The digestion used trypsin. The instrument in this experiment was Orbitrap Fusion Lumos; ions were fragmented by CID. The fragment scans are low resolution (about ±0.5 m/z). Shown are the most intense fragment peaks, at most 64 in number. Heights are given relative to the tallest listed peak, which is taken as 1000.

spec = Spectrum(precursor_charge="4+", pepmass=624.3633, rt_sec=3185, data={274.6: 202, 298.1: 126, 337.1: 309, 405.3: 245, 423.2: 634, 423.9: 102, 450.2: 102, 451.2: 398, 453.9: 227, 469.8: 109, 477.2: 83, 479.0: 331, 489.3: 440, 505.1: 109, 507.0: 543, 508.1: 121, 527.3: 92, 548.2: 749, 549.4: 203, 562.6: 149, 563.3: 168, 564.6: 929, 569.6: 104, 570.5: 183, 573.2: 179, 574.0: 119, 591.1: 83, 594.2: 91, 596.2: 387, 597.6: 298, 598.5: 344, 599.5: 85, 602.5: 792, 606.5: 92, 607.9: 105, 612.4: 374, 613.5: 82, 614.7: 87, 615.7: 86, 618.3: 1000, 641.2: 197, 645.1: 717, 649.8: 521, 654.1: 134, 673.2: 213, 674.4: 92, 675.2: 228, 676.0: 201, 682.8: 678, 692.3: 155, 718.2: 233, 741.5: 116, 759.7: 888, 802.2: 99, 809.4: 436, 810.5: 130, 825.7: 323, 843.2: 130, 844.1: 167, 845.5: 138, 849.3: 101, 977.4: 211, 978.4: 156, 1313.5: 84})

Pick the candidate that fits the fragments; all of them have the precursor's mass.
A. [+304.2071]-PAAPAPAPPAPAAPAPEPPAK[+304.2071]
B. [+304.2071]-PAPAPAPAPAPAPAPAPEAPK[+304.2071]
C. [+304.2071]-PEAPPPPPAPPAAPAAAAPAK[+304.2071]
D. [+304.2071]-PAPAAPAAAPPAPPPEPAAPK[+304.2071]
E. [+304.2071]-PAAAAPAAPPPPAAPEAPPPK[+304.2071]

The answer is B. Counting the matched b and y ions gives 12 for A, 15 for B, 2 for C, 8 for D and 7 for E.

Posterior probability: 0.99
Peak assignments: 451.2 [y(1)], 548.2 [y(2)], 274.6 [y(2)++], 845.5 [y(5)], 423.2 [y(5)++], 675.2 [y(11)++], 759.7 [y(13)++], 570.5 [b(3)], 641.2 [b(4)], 809.4 [b(6)], 977.4 [b(8)], 573.2 [b(10)++], 1313.5 [b(12)], 741.5 [b(14)++], 825.7 [b(16)++], 564.6 [b(10)-H2O++], 549.4 [y(2) iso1], 810.5 [b(6) iso1], 978.4 [b(8) iso1]